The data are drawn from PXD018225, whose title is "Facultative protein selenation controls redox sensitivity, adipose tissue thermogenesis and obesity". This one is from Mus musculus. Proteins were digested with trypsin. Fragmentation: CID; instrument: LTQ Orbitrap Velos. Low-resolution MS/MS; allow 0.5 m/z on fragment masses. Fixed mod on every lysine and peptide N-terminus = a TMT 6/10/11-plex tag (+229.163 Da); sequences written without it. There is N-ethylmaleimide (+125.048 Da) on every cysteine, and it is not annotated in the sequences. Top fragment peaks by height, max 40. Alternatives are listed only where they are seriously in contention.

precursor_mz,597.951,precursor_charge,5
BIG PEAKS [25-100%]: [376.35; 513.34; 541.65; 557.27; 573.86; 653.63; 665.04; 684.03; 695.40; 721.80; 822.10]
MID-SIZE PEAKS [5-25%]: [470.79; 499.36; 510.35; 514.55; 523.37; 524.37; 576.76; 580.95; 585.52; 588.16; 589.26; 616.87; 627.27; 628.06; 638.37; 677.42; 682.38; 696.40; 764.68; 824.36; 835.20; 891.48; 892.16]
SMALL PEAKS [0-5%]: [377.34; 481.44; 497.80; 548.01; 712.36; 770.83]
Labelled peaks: y1 (376.35), y2 (523.37), y3 (638.37), y4 (695.40), y5 (824.36), y7^2 (497.80), b6^2 (576.76), b11^2 (835.20), b11^3 (557.27), b12^2 (891.48), b13^3 (627.27), b14^3 (665.04), b15^3 (684.03), b19^3 (822.10), y4-H2O (677.42), b16^3 or b9^2 (721.80), b17^3 or y12-NH3^2 (764.68), y1+i (377.34), y2+i (524.37), y4+i (696.40)
Plausible peptides:
- SKLNHNAAFVQIPIGLEGDFK	secure
Mods: only the fixed ones | Theoretical neutral mass: 2984.7056 Da | Explained intensity: 64% | Bond coverage: 11 of 20 | Protein's organism: Mus musculus | Observed mass: 2984.719 Da | Order not shown by the fragments: S1-N6, A7-Q11